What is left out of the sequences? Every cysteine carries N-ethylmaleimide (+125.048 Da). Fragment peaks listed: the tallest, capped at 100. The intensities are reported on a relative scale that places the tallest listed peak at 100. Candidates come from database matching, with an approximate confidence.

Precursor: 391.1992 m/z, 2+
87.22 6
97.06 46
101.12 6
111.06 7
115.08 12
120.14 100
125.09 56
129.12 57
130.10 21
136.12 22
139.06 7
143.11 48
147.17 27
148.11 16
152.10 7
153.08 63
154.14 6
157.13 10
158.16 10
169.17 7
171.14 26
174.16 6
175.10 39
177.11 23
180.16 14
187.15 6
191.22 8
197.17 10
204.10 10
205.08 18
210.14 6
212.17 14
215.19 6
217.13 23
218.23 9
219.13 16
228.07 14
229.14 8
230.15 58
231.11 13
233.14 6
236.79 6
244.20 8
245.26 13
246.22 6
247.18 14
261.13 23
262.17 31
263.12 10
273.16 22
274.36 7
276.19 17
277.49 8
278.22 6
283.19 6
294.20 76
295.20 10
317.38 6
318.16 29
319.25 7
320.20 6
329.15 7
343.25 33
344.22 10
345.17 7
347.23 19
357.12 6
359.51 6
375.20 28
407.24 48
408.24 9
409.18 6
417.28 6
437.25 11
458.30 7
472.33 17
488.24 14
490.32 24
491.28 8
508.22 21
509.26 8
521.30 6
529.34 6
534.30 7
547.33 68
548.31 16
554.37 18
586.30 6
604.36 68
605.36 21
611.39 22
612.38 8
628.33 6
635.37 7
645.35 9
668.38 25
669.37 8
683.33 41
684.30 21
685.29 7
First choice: [+42.0106]-AGGFLM[+15.9949]K 80%
Neutral mass: 780.384 Da
Identified fragments: y1 +K (147.17), y2 +M[+15.9949] (294.20), y3 +L (407.24), y4 +F (554.37), y5 +G (611.39), y6 +G (668.38), b2 +[+42.0106]-AG (171.14), b3 +G (228.07), b4 +F (375.20), b5 +L (488.24), b6 +M[+15.9949] (635.37), y1-H2O (129.12), y2-H2O (276.19), b2-H2O (153.08), b3-H2O (210.14), b4-H2O (357.12), a2 (143.11), immonium F (120.14), y3 M+1 (408.24), y5 M+1 (612.38), y6 M+1 (669.37)

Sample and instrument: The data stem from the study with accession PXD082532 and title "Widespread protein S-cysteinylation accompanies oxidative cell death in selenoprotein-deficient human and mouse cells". Species in the dataset: Homo sapiens and Mus musculus. Recorded for this sample: extract: in-gel tryptic digest. Proteins were cut into peptides with trypsin. Measured on Orbitrap Fusion Lumos (HCD). Fragment tolerance: 0.5 m/z.